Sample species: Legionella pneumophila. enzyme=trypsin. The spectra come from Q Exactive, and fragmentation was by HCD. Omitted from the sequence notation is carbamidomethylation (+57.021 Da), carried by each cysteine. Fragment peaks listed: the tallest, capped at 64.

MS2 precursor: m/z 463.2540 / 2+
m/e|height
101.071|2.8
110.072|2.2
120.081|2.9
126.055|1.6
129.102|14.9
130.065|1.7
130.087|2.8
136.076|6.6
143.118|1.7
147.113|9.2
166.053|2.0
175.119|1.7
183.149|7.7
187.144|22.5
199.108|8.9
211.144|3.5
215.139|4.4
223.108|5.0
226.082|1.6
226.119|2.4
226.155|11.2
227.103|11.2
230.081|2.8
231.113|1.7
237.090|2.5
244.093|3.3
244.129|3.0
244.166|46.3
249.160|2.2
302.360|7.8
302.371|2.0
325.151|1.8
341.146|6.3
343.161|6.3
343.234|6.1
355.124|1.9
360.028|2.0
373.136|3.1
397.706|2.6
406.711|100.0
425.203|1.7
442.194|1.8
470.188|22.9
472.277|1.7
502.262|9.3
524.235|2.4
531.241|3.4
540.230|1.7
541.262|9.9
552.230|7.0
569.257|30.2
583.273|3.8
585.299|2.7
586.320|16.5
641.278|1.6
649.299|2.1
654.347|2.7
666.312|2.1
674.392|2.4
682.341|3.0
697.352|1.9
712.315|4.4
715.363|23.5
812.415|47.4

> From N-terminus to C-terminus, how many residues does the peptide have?
Peptide length = 8 residues.

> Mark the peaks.
- y1-H2O, 129.102
- y1-NH3, 130.087
- y1, 147.113
- a2, 183.149
- internal-PE-CO, 199.108
- b2, 211.144
- internal-EN-H2O, 226.082
- y2-H2O, 226.155
- internal-PE, 227.103
- internal-EN, 244.093
- y2, 244.166
- internal-NEV-H2O, 325.151
- internal-PEN, 341.146
- internal-NEV, 343.161
- y3, 343.234
- internal-ENE-H2O, 355.124
- internal-ENE, 373.136
- y7-H2O(2+), 397.706
- y7(2+), 406.711
- internal-PENE, 470.188
- y4, 472.277
- internal-PENEV, 569.257
- b5, 583.273
- y5, 586.320
- a6, 654.347
- internal-PENEVP, 666.312
- b6, 682.341
- y6-H2O, 697.352
- y6, 715.363
- y7, 812.415

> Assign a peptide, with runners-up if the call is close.
IPENEVPK
Confidence: very high, 99%